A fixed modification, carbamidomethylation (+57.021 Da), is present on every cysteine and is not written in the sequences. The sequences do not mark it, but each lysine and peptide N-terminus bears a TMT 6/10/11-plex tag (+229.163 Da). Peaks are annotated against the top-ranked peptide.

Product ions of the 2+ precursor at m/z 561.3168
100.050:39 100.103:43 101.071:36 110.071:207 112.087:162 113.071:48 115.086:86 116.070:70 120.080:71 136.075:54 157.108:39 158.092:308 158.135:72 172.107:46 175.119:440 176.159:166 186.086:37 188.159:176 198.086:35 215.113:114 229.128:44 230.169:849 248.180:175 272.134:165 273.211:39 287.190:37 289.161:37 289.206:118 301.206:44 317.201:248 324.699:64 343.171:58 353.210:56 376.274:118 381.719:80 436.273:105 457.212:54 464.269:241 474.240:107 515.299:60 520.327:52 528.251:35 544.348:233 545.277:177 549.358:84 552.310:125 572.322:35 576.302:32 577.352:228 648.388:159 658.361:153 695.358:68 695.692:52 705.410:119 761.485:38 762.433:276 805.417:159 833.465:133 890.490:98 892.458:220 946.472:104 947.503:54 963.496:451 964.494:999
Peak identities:
175.119,y(1)+ +R
289.161,y(3)+ +GG
474.240,y(6)+ +GGA
545.277,y(7)+ +A
658.361,y(8)+ +L
317.201,b(1)+ +S
464.269,b(2)+ +F
577.352,b(3)+ +L
648.388,b(4)+ +A
705.410,b(5)+ +G
762.433,b(6)+ +G
833.465,b(7)+ +A
890.490,b(8)+ +G
947.503,b(9)+ +G
157.108,y(1)-H2O+
158.092,y(1)-NH3+
215.113,y(2)-NH3+
272.134,y(3)-NH3+
343.171,y(4)-NH3+
457.212,y(6)-NH3+
528.251,y(7)-NH3+
289.206,a(1)+
436.273,a(2)+
549.358,a(3)+
552.310,parent-H2O++
186.086,int. AGG
112.087,imm. R-NH3
120.080,imm. F
230.169,cleaved tag
Ranking:
  SFLAGGAGGR	99%
Mods: only the fixed ones
Molecular formula: C46[13C]4H81N14[15N]O14
Error: -0.1 ppm
Bonds covered: 9 of 9
Precursor neutral mass: 1120.619 Da
Order not shown by the fragments: none

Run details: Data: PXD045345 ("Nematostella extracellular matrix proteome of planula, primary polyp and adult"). The sample under study is from Nematostella vectensis. Sample details: material: decellularized mesoglea (extracellular matrix). Peptides were generated by digestion with trypsin. The experiment used Q Exactive as its mass spectrometer.